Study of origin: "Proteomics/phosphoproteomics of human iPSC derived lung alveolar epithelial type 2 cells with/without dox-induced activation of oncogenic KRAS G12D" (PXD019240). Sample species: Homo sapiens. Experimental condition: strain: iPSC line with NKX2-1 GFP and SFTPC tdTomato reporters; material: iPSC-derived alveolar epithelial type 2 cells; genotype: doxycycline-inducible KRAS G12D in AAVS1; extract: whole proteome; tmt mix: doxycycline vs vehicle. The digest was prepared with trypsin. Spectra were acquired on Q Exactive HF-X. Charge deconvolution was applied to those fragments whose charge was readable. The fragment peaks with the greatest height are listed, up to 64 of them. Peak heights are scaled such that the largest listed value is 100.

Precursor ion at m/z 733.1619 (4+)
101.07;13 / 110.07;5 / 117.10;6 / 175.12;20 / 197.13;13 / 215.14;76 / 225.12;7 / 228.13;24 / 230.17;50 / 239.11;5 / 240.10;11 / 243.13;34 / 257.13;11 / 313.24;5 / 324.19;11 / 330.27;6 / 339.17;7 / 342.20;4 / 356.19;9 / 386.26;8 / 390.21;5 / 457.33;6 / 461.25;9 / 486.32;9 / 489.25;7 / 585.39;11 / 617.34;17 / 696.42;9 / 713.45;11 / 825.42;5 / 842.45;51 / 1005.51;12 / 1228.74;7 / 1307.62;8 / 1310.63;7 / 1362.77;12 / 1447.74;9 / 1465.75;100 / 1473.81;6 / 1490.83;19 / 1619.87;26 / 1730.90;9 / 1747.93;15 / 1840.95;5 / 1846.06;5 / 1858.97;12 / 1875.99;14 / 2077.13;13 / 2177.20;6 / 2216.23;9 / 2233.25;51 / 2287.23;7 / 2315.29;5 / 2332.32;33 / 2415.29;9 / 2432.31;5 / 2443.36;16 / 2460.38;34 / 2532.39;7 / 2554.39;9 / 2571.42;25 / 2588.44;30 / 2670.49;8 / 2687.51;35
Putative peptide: EIVQQVK(+229.16)QQEQK(+229.16)YPQGVASQR
ID confidence: 0.99
Formula: C122[13C]8H215N35[15N]2O39; Precursor mass error: -0.1 ppm; Matched intensity: 73%; Bonds covered: 16 of 20; Protein: Insulin-like growth factor 2 mRNA-binding protein 2 (IGF2BP2, Q9Y6M1); Residues: 577-597; Precursor neutral mass: 2928.618 Da; Residues the ladder does not order: E1-I2, P14-Q15, G16-V17, S19-Q20
Ion assignments: 175.12 y1, 390.21 y3, 461.25 y4, 617.34 y6, 842.45 y8, 1005.51 y9, 1362.77 y10, 1490.83 y11, 1619.87 y12, 1747.93 y13, 1875.99 y14, 2233.25 y15, 2332.32 y16, 2460.38 y17, 2588.44 y18, 2687.51 y19, 243.13 b2, 342.20 b3, 825.42 y8-NH3, 1473.81 y11-NH3, 1730.90 y13-NH3, 1858.97 y14-NH3, 2216.23 y15-NH3, 2315.29 y16-NH3, 2443.36 y17-NH3, 2571.42 y18-NH3, 2670.49 y19-NH3, 225.12 b2-H2O, 324.19 b3-H2O, 215.14 a2, 228.13 int(VQ), 257.13 int(QQ), 356.19 int(VQQ), 457.33 int(VK(+229.16)), 486.32 int(K(+229.16)Q), 585.39 int(QVK(+229.16)), 713.45 int(QQVK(+229.16)), 101.07 imm. Q, 230.17 cleaved tag